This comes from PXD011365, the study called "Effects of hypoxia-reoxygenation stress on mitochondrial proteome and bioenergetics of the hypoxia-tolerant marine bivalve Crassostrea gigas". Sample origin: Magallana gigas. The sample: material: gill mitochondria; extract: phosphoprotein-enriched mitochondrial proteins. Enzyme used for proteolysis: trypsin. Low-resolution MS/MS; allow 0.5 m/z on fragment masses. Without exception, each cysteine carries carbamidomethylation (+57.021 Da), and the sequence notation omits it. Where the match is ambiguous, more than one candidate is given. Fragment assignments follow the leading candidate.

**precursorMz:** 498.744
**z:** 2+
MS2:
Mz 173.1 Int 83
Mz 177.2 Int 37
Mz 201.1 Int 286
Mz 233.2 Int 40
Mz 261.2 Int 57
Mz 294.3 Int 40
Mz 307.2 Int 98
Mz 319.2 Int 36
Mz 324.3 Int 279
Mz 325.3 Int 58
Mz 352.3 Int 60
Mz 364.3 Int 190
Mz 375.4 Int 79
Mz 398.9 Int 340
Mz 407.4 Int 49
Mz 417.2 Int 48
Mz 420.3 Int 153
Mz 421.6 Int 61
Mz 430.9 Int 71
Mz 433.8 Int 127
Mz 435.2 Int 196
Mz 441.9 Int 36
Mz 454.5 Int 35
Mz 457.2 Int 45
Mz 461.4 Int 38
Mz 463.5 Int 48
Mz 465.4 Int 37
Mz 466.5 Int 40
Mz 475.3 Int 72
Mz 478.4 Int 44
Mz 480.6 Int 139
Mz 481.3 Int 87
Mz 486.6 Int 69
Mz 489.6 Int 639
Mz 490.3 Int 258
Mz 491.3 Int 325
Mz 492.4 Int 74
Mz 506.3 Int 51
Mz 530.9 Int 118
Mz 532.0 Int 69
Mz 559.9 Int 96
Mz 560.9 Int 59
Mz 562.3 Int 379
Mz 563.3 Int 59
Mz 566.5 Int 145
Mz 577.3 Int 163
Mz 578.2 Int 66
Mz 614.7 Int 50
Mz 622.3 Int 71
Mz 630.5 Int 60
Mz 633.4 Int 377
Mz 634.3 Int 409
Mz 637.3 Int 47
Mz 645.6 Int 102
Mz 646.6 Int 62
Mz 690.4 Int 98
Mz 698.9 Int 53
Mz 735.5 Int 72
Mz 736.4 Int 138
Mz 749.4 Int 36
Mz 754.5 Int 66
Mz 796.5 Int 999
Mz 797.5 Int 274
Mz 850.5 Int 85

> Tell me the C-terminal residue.
Lysine, i.e. K.

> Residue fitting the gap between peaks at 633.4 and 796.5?
They sit 163.1 apart, and that matches tyrosine (Y) (residue mass 163.1).

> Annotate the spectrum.
a2 at 173.1; b2 at 201.1; y2 at 307.2; b3 at 364.3; y7(2+) at 398.9; b4-18 at 417.2; y3 at 420.3; b4 at 435.2; parent-18(2+) at 489.6; y4 at 491.3; y4 iso1 at 492.4; b5 at 506.3; y5 at 562.3; y5 iso1 at 563.3; b6 at 577.3; b6 iso1 at 578.2; y6 at 633.4; b7 at 690.4; y7 at 796.5; y7 iso1 at 797.5; b8 at 850.5

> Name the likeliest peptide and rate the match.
{"AEYAAALCK": "almost certain"}

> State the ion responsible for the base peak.
What appears at m/z 796.5 is y7, namely the last 7 residues (YAAALCK), charge 1+.

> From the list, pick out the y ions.
y2, y3, y4, y5, y6 and y7.

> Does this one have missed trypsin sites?
Missed sites: 0.

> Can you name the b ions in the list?
b2, b3, b4, b5, b6, b7 and b8.